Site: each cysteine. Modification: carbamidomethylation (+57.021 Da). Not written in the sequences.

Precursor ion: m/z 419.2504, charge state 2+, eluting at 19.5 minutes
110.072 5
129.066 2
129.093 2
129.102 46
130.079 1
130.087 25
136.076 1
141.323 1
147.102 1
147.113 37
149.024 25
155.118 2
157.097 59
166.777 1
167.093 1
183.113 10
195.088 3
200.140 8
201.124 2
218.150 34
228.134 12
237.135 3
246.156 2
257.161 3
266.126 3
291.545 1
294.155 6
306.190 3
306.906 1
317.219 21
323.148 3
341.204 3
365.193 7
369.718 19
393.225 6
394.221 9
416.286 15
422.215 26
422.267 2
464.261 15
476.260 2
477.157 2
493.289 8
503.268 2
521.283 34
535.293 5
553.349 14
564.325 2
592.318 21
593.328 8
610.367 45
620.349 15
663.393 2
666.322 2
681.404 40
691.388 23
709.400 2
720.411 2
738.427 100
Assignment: VGAGHVVAK
Confidence: near certain, 99%
Alternatives: nothing close
Modifications: none
Molecular formula: C37H64N12O10
Theoretical neutral mass: 836.4868 Da
Mass error: -0.7 ppm
Intensity explained: 84%
Bonds covered: 8 of 8
Peak annotations: {"imm H": 110.072, "internal GA": 129.066, "a2": 129.102, "y1-NH3": 130.087, "y1": 147.113, "b2": 157.097, "internal GH-CO": 167.093, "internal GH": 195.088, "a3": 200.140, "y2-NH3": 201.124, "y2": 218.150, "b3": 228.134, "internal HV": 237.135, "internal AGH": 266.126, "internal GHV": 294.155, "y3": 317.219, "internal GAGH": 323.148, "y7++": 341.204, "internal AGHV": 365.193, "y8++": 369.718, "internal GHVV": 393.225, "a5": 394.221, "y4": 416.286, "b5": 422.215, "a6": 493.289, "b6-H2O": 503.268, "b6": 521.283, "y5": 553.349, "y6": 610.367, "b7": 620.349, "a8": 663.393, "y7": 681.404, "b8": 691.388, "y8": 738.427}

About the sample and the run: Taxon: Homo sapiens. Ions fragmented via HCD.